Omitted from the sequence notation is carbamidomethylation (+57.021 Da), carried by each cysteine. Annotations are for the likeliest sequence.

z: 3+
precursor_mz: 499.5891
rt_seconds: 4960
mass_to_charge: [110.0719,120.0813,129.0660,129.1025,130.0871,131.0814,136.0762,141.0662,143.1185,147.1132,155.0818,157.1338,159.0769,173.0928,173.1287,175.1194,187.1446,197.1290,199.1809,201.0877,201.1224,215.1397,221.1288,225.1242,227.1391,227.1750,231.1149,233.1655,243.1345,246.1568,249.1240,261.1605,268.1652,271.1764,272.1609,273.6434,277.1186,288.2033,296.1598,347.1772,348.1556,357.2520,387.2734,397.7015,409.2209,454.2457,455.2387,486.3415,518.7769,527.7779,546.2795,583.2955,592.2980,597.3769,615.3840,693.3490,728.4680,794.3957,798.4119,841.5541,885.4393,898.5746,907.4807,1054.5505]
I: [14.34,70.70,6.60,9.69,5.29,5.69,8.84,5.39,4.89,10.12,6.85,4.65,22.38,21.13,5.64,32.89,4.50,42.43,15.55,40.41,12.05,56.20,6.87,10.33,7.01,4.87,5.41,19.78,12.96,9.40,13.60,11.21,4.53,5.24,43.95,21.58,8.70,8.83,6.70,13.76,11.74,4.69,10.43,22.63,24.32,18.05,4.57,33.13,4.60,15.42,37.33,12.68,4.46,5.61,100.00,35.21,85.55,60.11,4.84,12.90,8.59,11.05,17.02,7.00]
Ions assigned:
y1+	175.1194
y2+	246.1568
y3+	409.2209
y4+	546.2795
y4++	273.6434
y5+	693.3490
y5++	347.1772
y6+	794.3957
y6++	397.7015
y7+	907.4807
y7++	454.2457
y8+	1054.5505
y8++	527.7779
y9++	592.2980
b2+	243.1345
y8-H2O++	518.7769
y9-H2O++	583.2955
b2-H2O+	225.1242
b3-H2O+	296.1598
a2+	215.1397
internal-AE-CO	173.0928
internal-AE	201.0877
internal-TF-CO	221.1288
internal-TF-H2O	231.1149
internal-FL-CO	233.1655
internal-TF	249.1240
internal-FL	261.1605
internal-EF	277.1186
internal-AEF	348.1556
imm. H	110.0719
imm. F	120.0813
imm. Y	136.0762
Proposed peptides:
1. ELAEFLTFHYAR, near certain, 99%
Modifications: none
Chemical formula: C71H101N17O19
Calculated mass: 1495.7460 Da
Mass error: -0.3 ppm
Matched intensity: 56%
Taxon: Homo sapiens
Measured neutral mass: 1495.745 Da
Order not shown by the fragments: E1-L2
Probably co-isolated: TGLIEVVLR/2 at m/z 500.31, with b2+ 159.0769, b3+ 272.1609, y2+ 288.2033, y3+ 387.2734, y4+ 486.3415, y5+ 615.3840, y6+ 728.4680, y7+ 841.5541, y8+ 898.5746

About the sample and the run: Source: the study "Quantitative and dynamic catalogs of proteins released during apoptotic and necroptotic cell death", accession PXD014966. Biological source: Homo sapiens. Conditions of this sample: time: 7 h; method: label-free. Protease: trypsin. For these spectra the fragmentation method was HCD.